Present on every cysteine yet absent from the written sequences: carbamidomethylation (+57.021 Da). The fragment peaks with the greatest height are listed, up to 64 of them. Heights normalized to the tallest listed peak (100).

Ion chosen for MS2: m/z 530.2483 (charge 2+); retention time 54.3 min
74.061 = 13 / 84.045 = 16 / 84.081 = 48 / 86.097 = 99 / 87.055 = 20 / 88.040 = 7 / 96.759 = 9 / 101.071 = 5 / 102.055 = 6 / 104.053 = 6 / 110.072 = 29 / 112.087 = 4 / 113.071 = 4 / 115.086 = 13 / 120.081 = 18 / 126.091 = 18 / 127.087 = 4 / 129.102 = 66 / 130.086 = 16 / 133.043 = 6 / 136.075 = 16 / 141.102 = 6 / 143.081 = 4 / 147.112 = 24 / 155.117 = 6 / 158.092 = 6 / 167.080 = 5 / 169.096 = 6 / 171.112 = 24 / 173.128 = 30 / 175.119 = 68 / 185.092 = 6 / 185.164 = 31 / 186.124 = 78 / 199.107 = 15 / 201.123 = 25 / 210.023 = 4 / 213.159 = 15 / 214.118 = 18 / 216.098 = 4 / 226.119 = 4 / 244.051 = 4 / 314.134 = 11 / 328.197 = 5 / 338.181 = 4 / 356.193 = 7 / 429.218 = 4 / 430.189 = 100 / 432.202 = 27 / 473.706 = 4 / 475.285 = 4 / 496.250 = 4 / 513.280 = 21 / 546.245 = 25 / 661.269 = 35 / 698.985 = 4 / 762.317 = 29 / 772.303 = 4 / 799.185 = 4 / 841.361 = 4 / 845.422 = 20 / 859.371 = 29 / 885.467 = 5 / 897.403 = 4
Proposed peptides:
* LSPTDNPCR (very strong)
Molecular formula: C42H70N14O16S
Mass error: +0.5 ppm
Share of listed intensity explained: 51%
Backbone bonds with an ion: 7 of 8
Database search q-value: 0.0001
Source protein: Superoxide dismutase copper/zinc binding domain-containing protein (TRIADDRAFT_58654, B3S3A9)
Location: 359-367
Measured neutral mass: 1058.482 Da
Fragment annotation: 74.06 (immonium T), 86.10 (immonium L/I), 87.06 (immonium N), 88.04 (immonium D), 112.09 (immonium R-NH3), 133.04 (immonium C(cam)), 158.09 (y1-NH3), 167.08 (int SP-H2O), 171.11 (int PT-CO), 173.13 (a2), 175.12 (y1), 185.09 (int SP), 199.11 (int PT), 201.12 (b2), 314.13 (int PTD), 430.19 (y7++), 432.20 (y3), 473.71 (y8++), 546.25 (y4), 661.27 (y5), 762.32 (y6), 841.36 (y7-H2O), 859.37 (y7)

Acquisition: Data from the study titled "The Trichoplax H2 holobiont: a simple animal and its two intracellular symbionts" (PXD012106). Sample source (organism): Trichoplax sp. H2. Conditions of this sample: material: whole animals. Proteolysis: trypsin. Fragmentation by HCD; spectra measured on Q Exactive.